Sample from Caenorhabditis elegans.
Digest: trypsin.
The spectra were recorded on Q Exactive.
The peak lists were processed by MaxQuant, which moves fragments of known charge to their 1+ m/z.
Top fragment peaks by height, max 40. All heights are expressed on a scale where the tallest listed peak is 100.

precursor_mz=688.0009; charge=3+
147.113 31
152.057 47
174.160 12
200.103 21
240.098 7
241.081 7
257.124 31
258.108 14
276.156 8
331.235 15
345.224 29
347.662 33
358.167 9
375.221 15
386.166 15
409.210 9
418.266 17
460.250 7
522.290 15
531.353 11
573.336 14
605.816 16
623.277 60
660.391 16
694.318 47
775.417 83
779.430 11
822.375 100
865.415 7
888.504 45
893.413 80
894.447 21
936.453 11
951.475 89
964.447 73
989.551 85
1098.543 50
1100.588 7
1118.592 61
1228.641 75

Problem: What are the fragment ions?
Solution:
m/z 147.113: y1 +K
m/z 276.156: y2 +E
m/z 375.221: y3 +V
m/z 522.290: y4 +F
m/z 779.430: y7 +GSL
m/z 894.447: y8 +D
m/z 951.475: y9 +G
m/z 1098.543: y10 +F
m/z 623.277: b5
m/z 694.318: b6 +A
m/z 347.662: b6++
m/z 822.375: b7 +Q
m/z 893.413: b8 +A
m/z 964.447: b9 +A
m/z 865.415: a8
m/z 936.453: a9
m/z 200.103: internal AQ

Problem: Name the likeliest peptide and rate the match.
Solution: RSYSEAQAAFGDGSLFVEK, very strong, 99%

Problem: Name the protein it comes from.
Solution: Pyruvate carboxylase 1 (pyc-1, O17732), residues 214 to 232.

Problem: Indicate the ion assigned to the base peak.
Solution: Identity of m/z 822.375: b7 - the first 7 residues (RSYSEAQ), charge 1+.

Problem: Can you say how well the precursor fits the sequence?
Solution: +0.3 ppm, based on a calculated m/z of 688.0007.